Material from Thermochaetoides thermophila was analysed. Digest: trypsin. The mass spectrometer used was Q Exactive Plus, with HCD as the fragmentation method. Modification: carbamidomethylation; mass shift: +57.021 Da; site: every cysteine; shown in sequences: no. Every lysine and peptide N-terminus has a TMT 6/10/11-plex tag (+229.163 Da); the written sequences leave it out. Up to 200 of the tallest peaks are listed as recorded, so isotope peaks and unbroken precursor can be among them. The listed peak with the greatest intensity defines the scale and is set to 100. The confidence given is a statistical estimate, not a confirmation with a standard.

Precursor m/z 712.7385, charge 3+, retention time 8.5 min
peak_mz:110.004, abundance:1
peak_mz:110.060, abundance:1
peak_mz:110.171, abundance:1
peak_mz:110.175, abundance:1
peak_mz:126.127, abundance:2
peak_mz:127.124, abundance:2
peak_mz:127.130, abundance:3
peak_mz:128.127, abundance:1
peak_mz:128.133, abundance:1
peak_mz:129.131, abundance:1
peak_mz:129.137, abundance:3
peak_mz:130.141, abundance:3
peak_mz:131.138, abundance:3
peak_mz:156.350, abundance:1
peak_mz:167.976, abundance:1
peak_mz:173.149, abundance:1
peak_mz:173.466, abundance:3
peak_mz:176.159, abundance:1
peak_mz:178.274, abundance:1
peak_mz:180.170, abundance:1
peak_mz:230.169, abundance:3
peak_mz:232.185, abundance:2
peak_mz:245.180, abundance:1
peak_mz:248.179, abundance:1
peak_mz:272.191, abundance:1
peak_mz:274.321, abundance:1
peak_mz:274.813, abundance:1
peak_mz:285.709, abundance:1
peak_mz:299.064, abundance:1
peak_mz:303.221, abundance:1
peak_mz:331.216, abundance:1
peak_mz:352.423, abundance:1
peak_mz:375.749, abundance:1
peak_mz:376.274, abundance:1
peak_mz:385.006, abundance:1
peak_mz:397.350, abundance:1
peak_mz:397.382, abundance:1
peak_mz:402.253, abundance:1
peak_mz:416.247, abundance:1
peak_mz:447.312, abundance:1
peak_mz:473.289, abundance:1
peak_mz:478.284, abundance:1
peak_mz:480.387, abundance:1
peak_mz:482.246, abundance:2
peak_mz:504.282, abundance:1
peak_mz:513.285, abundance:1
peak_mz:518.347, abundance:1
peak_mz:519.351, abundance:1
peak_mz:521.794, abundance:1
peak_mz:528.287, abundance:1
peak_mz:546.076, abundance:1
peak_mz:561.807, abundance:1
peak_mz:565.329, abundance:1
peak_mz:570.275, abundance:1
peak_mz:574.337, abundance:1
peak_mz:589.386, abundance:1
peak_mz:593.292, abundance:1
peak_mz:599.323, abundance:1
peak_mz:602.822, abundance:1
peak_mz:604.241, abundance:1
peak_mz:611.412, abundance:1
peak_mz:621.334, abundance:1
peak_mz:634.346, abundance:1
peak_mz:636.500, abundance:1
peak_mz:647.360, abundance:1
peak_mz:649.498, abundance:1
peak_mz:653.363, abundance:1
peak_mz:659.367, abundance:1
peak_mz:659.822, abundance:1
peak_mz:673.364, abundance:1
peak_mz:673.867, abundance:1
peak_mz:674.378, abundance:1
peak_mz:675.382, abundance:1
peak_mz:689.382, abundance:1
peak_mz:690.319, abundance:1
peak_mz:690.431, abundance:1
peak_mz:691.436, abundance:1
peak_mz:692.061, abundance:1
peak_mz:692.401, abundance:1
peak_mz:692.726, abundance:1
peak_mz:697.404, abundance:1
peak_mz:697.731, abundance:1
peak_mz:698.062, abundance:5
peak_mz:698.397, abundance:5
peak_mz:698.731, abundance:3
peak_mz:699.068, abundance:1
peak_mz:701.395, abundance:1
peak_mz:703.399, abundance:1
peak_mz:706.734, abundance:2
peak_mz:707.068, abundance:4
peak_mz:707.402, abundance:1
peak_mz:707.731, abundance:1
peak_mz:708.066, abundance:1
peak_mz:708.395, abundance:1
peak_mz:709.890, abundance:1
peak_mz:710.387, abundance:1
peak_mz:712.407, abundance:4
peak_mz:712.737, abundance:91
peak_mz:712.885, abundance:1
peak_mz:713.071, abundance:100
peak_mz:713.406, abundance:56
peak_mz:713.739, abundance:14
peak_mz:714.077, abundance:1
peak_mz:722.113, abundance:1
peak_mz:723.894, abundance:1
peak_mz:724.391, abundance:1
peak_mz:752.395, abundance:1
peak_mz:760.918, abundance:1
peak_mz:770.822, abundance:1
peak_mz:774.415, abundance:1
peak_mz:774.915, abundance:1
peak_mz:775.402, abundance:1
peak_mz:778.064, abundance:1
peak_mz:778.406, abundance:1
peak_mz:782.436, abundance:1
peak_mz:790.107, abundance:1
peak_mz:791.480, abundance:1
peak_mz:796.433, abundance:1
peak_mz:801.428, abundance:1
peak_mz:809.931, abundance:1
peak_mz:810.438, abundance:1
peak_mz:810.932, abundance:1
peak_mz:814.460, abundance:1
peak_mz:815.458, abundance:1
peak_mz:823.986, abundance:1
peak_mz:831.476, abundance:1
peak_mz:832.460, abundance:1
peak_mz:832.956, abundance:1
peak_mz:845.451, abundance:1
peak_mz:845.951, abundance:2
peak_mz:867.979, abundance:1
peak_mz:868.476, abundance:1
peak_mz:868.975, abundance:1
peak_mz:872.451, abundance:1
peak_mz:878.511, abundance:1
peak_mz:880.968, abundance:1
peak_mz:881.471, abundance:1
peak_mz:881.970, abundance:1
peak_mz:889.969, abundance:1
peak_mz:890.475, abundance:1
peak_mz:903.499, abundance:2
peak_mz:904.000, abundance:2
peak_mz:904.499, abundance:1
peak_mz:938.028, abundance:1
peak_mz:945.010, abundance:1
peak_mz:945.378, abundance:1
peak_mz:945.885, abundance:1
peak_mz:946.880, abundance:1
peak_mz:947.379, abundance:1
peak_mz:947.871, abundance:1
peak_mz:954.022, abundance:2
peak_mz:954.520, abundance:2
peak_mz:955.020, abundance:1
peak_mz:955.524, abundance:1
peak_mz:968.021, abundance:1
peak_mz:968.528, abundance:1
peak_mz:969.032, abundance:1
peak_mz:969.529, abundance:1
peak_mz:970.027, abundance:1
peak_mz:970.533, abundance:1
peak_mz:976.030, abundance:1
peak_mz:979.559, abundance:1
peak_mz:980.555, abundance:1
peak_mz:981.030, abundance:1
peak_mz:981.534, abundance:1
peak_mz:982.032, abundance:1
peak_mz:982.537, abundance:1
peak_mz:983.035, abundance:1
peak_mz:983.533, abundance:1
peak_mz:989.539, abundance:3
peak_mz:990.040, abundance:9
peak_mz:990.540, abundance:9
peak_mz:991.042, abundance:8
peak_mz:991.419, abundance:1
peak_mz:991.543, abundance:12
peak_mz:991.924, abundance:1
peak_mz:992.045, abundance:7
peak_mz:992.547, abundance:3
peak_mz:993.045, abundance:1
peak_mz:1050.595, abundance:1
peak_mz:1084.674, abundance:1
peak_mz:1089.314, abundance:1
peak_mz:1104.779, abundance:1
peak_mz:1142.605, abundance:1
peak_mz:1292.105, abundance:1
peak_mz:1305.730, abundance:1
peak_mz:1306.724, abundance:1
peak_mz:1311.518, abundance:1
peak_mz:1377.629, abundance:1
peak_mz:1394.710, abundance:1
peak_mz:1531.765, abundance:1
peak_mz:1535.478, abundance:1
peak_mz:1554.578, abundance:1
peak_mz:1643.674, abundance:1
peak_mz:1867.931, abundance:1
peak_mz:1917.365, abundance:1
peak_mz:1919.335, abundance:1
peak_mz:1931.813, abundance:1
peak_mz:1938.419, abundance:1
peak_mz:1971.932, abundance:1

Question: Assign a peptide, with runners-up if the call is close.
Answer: TAATTRPGTATSTTAAAK - 99%

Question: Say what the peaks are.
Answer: 126.127 reporter, 127.124 reporter, 127.130 reporter, 128.127 reporter, 128.133 reporter, 129.131 reporter, 129.137 reporter, 130.141 reporter, 131.138 reporter, 230.169 tag ion, 303.221 a1, 331.216 b1, 376.274 y1, 402.253 b2, 416.247 b6++, 447.312 y2, 473.289 b3, 518.347 y3, 519.351 y3 13C, 574.337 b4, 589.386 y4, 621.334 b11-NH3++, 653.363 y12++, 673.364 b12++, 675.382 b5, 690.431 y5, 691.436 y5 13C, 706.734 prec-H2O+++, 707.068 prec-NH3+++, 707.402 prec-NH3+++ 13C, 707.731 prec-NH3+++ 13C2, 708.066 prec-NH3+++ 13C3, 712.737 prec+++, 713.071 prec+++ 13C, 713.406 prec+++ 13C2, 713.739 prec+++ 13C3, 723.894 b13++, 724.391 b13++ 13C, 774.415 b14++, 774.915 b14++ 13C, 791.480 y6, 809.931 b15++, 810.438 b15++ 13C, 810.932 b15++ 13C2, 814.460 b6-NH3, 815.458 b6-NH3 13C, 832.460 y15++, 832.956 y15++ 13C, 845.451 b16++, 845.951 b16++ 13C, 867.979 y16++, 868.476 y16++ 13C, 868.975 y16++ 13C2, 872.451 b17-NH3++, 878.511 y7, 880.968 b17++, 881.471 b17++ 13C, 881.970 b17++ 13C2, 903.499 y17++, 904.000 y17++ 13C, 904.499 y17++ 13C2, 968.528 b8-NH3, 969.529 b8-NH3 13C, 970.533 b8-NH3 13C2, 979.559 y8, 980.555 y8 13C, 1050.595 y9, 1305.730 y12, 1306.724 y12 13C